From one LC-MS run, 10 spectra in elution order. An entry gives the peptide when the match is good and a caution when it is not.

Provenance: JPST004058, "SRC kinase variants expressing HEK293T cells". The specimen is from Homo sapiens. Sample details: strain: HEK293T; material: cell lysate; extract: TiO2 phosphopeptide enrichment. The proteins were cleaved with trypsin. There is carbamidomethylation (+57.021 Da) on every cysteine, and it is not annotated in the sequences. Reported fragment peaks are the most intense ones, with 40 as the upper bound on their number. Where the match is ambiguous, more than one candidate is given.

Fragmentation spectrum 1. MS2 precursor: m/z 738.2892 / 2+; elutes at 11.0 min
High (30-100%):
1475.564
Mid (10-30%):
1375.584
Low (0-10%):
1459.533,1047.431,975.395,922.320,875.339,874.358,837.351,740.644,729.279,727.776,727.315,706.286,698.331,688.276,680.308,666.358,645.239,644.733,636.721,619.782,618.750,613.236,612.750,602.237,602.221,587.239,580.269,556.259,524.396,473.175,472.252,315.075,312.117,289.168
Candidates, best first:
1) SVY(ph)ATM(ox)GDHENR | 80%
2) S(ph)VYATM(ox)GDHENR | 5%
Positional isomers that this scan does not fully resolve.
Fragment matches under the best match: 602.22 (b5), 613.24 (y10-CH4SO++), 636.72 (y10-NH3++), 645.24 (y10++), 706.29 (precursor-CH4SO++), 727.32 (y6), 729.28 (precursor-H2O++), 874.36 (y7), 975.40 (y8), 1475.56 (precursor)

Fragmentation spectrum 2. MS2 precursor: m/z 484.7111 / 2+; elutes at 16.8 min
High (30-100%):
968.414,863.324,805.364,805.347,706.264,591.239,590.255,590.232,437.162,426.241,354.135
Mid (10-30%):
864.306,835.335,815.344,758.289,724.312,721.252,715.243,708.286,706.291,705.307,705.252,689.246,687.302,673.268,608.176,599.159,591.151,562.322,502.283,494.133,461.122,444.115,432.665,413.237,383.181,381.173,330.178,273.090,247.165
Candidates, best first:
1) YY(ph)SNLTK | 95%
Residues the ladder does not order: T6-K7
Fragment matches: 494.13 (b3), 562.32 (y5), 591.15 (b4-NH3), 608.18 (b4), 721.25 (b5), 805.35 (y6), 968.41 (precursor)

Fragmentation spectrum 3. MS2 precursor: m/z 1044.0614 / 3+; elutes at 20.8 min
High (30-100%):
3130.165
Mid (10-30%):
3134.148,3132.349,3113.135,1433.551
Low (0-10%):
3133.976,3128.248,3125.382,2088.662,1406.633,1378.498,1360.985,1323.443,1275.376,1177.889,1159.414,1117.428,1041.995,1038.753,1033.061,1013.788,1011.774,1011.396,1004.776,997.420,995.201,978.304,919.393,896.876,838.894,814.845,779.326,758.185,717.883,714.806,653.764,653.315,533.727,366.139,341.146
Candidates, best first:
1) AS(ph)HPTAESSSEQGASEADIDSDSGYCS(ph)PK | 10%
2) ASHPTAES(ph)SSEQGASEADIDSDSGYCS(ph)PK | 5%
3) ASHPTAESS(ph)SEQGASEADIDSDSGYCS(ph)PK | 5%
4) ASHPT(ph)AESSSEQGASEADIDSDSGYCS(ph)PK | 5%
Positional isomers that this scan does not fully resolve.
Fragment matches under the best match: 533.73 (b11-H3PO4++), 919.39 (b19-H3PO4++), 1011.40 (precursor-H3PO4+++), 3130.17 (precursor)

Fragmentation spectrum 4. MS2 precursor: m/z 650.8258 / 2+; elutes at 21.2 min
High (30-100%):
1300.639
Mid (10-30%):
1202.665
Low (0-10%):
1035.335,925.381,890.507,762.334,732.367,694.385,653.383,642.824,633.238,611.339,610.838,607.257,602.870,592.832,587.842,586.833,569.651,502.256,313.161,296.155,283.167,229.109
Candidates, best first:
1) RSS(ph)PVPPVPER | 50%
2) RS(ph)SPVPPVPER | 10%
Positional isomers that this scan does not fully resolve.
Fragment matches under the best match: 313.16 (b3-H3PO4), 607.26 (b5), 694.39 (y6), 890.51 (y8), 1300.64 (precursor)

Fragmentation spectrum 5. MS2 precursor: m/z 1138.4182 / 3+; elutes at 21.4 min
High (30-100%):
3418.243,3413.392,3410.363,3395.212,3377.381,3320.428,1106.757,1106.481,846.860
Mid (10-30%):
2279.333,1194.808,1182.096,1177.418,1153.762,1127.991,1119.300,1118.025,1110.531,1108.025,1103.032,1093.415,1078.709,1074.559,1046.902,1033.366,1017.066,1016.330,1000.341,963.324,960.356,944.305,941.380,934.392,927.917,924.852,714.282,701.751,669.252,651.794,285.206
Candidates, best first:
1) GYNHGQGSYSYSNSYNS(ph)PGGGGGSDYNYES(ph)K | 15%
2) GYNHGQGS(ph)YSYSNSYNSPGGGGGSDYNYES(ph)K | 5%
3) GYNHGQGSYS(ph)YSNSYNSPGGGGGSDYNYES(ph)K | 5%
Positional isomers that this scan does not fully resolve.
Fragment matches under the best match: 714.28 (b7), 924.85 (b17-H3PO4++)

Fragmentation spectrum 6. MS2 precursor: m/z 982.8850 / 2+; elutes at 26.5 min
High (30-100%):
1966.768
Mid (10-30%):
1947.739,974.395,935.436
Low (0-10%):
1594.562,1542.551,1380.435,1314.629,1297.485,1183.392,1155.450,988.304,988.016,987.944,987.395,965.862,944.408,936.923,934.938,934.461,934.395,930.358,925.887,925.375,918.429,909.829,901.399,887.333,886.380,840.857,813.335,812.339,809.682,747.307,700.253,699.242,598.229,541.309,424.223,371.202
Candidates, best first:
1) DRVPTY(ph)QY(ph)NMNFEK | 90%
Residues the ladder does not order: R2-V3, P4-Y6, Q7-N9, M10-N11, F12-E13
Fragment matches: 371.20 (b3), 812.34 (b6), 813.34 (b6 13C), 909.83 (b13++), 925.38 (y13++), 1297.49 (b9), 1542.55 (b11), 1594.56 (y11)

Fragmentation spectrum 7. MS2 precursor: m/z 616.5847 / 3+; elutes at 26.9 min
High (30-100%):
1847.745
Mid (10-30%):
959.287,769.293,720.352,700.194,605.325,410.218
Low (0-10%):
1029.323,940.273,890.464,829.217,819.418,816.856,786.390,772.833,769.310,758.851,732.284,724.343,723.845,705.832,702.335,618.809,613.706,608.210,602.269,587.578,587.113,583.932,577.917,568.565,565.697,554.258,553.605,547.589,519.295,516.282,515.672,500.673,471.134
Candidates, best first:
1) SGCS(ph)DLEEAVDSGADKK | 45%
2) S(ph)GCSDLEEAVDSGADKK | 45%
Positional isomers that this scan does not fully resolve.
Fragment matches under the best match: 410.22 (y8++), 568.57 (y15+++), 583.93 (precursor-H3PO4+++), 587.11 (b5), 605.33 (y6), 700.19 (b6), 702.34 (y7-H2O), 720.35 (y7), 819.42 (y8), 890.46 (y9), 940.27 (b8-H2O), 1029.32 (b9), 1847.75 (precursor)

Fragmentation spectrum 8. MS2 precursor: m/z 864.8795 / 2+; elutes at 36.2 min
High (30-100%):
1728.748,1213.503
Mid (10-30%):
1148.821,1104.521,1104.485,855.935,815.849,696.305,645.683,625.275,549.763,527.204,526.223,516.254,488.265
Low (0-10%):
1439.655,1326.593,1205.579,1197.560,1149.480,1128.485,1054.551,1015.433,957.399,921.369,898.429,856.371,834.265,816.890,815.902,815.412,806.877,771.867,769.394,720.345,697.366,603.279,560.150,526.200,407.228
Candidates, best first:
1) CELLSDDSLAVSS(ph)PR | 85%
2) CELLSDDSLAVS(ph)SPR | 15%
Positional isomers that this scan does not fully resolve.
Residues the ladder does not order: C1-E2, D6-L9, S12-R15
Fragment matches under the best match: 516.25 (b4), 526.20 (y4), 603.28 (b5), 625.28 (y5), 696.31 (y6), 720.35 (y13++), 815.90 (precursor-H3PO4++), 856.37 (precursor-NH3++), 1015.43 (b9-H2O), 1104.49 (b10), 1213.50 (y11), 1326.59 (y12), 1439.66 (y13), 1728.75 (precursor)

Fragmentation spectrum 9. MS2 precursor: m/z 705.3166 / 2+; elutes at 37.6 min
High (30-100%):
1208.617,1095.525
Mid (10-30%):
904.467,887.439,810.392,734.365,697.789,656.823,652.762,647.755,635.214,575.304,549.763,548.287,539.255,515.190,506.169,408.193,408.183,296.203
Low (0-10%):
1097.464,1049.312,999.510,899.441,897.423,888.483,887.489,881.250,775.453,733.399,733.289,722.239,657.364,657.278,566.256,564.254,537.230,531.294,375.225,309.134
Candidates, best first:
1) (pyro)-QQS(ph)VESLAEEVK | 90%
Residues the ladder does not order: Q1-V4, A8-E9, E10-K12
Fragment matches: 375.23 (y3), 408.18 (b4-H3PO4), 506.17 (b4), 537.23 (b5-H3PO4), 575.30 (y5), 635.21 (b5), 722.24 (b6), 887.44 (y8-NH3), 904.47 (y8)

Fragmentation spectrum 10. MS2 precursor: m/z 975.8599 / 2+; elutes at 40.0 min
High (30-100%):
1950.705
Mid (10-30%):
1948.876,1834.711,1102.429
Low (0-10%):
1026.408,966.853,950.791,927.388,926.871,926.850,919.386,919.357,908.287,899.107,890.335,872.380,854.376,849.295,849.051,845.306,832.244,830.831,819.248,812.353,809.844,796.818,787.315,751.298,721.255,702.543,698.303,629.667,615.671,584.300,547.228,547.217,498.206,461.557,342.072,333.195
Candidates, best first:
1) SSSFS(ph)SWDDSSDSYWK | 40%
2) SSSFSS(ph)WDDSSDSYWK | 30%
3) SSS(ph)FSSWDDSSDSYWK | 5%
4) S(ph)SSFSSWDDSSDSYWK | 5%
Positional isomers that this scan does not fully resolve.
Fragment matches under the best match: 333.20 (y2), 698.30 (y5), 751.30 (b7-H3PO4), 845.31 (y13++), 849.30 (b7), 854.38 (y7-H2O), 872.38 (y7), 926.87 (precursor-H3PO4++), 966.85 (precursor-H2O++), 1102.43 (y9), 1950.71 (precursor)